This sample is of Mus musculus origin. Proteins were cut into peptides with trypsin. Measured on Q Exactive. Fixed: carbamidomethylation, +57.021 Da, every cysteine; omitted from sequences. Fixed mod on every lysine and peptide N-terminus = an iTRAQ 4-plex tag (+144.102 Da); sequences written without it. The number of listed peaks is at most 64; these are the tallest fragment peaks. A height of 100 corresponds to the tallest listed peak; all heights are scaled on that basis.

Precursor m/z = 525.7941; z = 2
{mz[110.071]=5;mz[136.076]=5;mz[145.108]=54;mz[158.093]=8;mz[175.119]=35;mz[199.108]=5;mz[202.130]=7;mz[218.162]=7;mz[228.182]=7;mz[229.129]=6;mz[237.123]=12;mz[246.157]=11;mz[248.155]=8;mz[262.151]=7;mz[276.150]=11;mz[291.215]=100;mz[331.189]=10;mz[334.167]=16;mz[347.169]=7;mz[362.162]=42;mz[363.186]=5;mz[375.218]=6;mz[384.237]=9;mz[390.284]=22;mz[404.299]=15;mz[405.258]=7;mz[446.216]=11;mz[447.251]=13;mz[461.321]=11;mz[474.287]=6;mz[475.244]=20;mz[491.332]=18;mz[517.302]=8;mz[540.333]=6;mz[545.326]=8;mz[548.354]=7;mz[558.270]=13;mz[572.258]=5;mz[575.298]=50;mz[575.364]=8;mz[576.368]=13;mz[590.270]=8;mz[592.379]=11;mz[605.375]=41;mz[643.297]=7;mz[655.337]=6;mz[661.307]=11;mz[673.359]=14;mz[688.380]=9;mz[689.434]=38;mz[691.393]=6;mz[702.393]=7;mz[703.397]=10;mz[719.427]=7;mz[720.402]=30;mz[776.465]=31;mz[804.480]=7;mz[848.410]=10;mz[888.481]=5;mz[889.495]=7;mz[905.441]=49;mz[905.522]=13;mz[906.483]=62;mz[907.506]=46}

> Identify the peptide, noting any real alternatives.
- WDGSAVK: 99%

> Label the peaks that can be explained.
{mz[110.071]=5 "?";mz[136.076]=5 "?";mz[145.108]=54 "intact tag";mz[158.093]=8 "?";mz[175.119]=35 "?";mz[199.108]=5 "?";mz[202.130]=7 "?";mz[218.162]=7 "?";mz[228.182]=7 "?";mz[229.129]=6 "?";mz[237.123]=12 "?";mz[246.157]=11 "?";mz[248.155]=8 "?";mz[262.151]=7 "?";mz[276.150]=11 "?";mz[291.215]=100 "y1";mz[331.189]=10 "b1";mz[334.167]=16 "?";mz[347.169]=7 "?";mz[362.162]=42 "?";mz[363.186]=5 "?";mz[375.218]=6 "?";mz[384.237]=9 "?";mz[390.284]=22 "y2";mz[404.299]=15 "?";mz[405.258]=7 "?";mz[446.216]=11 "b2";mz[447.251]=13 "?";mz[461.321]=11 "y3";mz[474.287]=6 "?";mz[475.244]=20 "a3";mz[491.332]=18 "?";mz[517.302]=8 "?";mz[540.333]=6 "?";mz[545.326]=8 "?";mz[548.354]=7 "y4";mz[558.270]=13 "?";mz[572.258]=5 "b4-18";mz[575.298]=50 "?";mz[575.364]=8 "?";mz[576.368]=13 "?";mz[590.270]=8 "b4";mz[592.379]=11 "?";mz[605.375]=41 "y5";mz[643.297]=7 "b5-18";mz[655.337]=6 "?";mz[661.307]=11 "b5";mz[673.359]=14 "?";mz[688.380]=9 "?";mz[689.434]=38 "?";mz[691.393]=6 "?";mz[702.393]=7 "y6-18";mz[703.397]=10 "?";mz[719.427]=7 "?";mz[720.402]=30 "y6";mz[776.465]=31 "?";mz[804.480]=7 "?";mz[848.410]=10 "?";mz[888.481]=5 "?";mz[889.495]=7 "?";mz[905.441]=49 "?";mz[905.522]=13 "?";mz[906.483]=62 "?";mz[907.506]=46 "?"}

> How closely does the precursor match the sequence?
Referenced to the computed m/z of 525.7947, the error is -1.2 ppm.

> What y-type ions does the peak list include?
y1, y2, y3, y4, y5 and y6.